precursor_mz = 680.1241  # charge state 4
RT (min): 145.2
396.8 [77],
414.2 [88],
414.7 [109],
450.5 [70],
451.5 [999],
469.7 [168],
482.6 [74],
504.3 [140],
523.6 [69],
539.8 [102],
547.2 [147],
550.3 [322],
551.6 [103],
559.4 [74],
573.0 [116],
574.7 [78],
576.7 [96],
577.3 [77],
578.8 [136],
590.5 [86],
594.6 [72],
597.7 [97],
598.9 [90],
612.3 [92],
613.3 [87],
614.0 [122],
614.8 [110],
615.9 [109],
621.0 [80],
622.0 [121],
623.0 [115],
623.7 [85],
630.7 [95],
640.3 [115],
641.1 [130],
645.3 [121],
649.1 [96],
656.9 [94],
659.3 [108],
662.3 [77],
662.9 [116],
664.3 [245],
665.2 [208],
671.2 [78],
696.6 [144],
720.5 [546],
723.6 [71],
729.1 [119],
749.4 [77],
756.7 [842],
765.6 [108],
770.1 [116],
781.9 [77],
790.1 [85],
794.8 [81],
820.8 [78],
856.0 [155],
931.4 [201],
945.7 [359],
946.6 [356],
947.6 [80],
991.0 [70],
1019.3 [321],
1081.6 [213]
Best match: (+304.21)-LEPGDDFSLIQQEIFMVK(+304.21)
Est. probability: 0.90
Theoretical neutral mass: 2716.4643 Da
Precursor error: +1.1 ppm
Cleavages seen: 9 of 17
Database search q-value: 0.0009
Taxon: Mus musculus
Measured neutral mass: 2716.467 Da
Ions assigned: 451.5: y1, 550.3: y2, 720.5: y9 2+, 820.8: y11 2+, 547.2: b2, 931.4: b6, 696.6: b10 2+, 945.7: b14 2+, 1019.3: b15 2+

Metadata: Species: Mus musculus. Experimental condition: material: retina; mixed conditions: nine mouse strains at 4, 12 and 18 months, both sexes, plus pooled carrier channel. Peptides were produced with trypsin as the protease. Tandem mass spectra were obtained on Orbitrap Eclipse by means of CID fragmentation. Expect fragment mass errors of up to 0.5 m/z.